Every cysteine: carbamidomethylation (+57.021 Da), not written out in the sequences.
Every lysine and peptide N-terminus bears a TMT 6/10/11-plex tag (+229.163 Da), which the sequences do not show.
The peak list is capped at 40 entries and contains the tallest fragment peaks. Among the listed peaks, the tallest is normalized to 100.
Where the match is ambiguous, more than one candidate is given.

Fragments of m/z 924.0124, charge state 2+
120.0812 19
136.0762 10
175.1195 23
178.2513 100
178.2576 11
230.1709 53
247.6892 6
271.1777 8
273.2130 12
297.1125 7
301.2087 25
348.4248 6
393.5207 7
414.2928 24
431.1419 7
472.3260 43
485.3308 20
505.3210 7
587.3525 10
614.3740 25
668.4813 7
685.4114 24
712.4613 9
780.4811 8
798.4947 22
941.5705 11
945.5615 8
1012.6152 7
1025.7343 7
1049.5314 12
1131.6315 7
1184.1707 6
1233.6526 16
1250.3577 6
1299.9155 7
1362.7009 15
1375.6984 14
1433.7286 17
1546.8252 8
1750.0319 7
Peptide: ALAEALFGEEDALIR (near certain)
Molecular formula: C80[13C]4H136N19[15N]O26
Monoisotopic mass: 1846.0039 Da
Share of listed intensity explained: 65%
From protein: ATPase AAA-2 domain protein (Dhaf_0389, B8G1T3)
Organism: Desulfitobacterium hafniense
Annotation: 120.0812 is F immonium; 175.1195 is y_1; 230.1709 is cleaved tag; 271.1777 is y_2-NH3; 273.2130 is a_1; 301.2087 is b_1; 414.2928 is b_2; 431.1419 is internal-GEED; 472.3260 is y_4; 485.3308 is b_3; 587.3525 is y_5; 614.3740 is b_4; 685.4114 is b_5; 780.4811 is b_6-H2O; 798.4947 is b_6; 945.5615 is b_7; 1049.5314 is y_9; 1131.6315 is b_9; 1233.6526 is y_11; 1362.7009 is y_12; 1375.6984 is b_11; 1433.7286 is y_13; 1546.8252 is y_14

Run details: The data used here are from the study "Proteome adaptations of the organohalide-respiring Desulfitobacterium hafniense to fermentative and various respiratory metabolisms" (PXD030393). Sampled organism(s): Desulfitobacterium hafniense DCB-2. Desulfitobacterium hafniense strain DCB-2 was grown in six conditions (pyruvate fermentation and five respiratory combinations of electron donors: pyruvate, lactate, H2; and acceptors: fumarate, the organohalide 3-chloro-4-hydroxyphenylacetate) to identify proteins linked to each energy metabolism. Triplicate cultures (18 samples) were split over two TMT10plex sets with a pooled bridge channel, each set fractionated into 12 OFF-Gel fractions. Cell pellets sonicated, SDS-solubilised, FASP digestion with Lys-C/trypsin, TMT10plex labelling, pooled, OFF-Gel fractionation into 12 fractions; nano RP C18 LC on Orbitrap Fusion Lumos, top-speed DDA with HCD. Experimental condition: strain: DCB-2; material: cells; extract: OFF-Gel peptide fraction; fraction: 01. Enzyme: trypsin. The mass spectrometer used was Orbitrap Fusion Lumos, with HCD as the fragmentation method.